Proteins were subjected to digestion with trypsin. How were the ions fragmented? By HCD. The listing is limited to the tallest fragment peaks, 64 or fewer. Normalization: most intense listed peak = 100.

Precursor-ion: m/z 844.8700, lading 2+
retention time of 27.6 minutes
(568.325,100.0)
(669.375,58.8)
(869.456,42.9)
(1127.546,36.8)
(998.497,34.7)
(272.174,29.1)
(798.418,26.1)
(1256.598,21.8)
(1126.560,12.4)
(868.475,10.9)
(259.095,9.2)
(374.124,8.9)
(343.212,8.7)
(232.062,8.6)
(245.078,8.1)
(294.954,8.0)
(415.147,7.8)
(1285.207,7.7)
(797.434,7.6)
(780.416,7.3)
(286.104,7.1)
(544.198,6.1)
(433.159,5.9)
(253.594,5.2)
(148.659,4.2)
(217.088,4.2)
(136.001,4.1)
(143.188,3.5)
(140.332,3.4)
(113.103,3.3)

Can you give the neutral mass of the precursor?
The expression (m/z − 1.00728) × 2 evaluates to 1687.725 Da.

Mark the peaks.
y2 +PR 272.174 | y3 +A 343.212 | y5 +PQ 568.325 | y6 +T 669.375 | y7 +Q[Deamidated] 798.418 | y8 +A 869.456 | y9 +E 998.497 | y10 +E 1127.546 | y11 +E 1256.598 | b4 433.159 | b3-H2O 286.104 | b4-H2O 415.147 | b5-H2O 544.198 | internal DE 245.078 | internal EE 259.095 | internal DEE 374.124

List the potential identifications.
STDEEEEAQ[Deamidated]TPQAPR - 0.99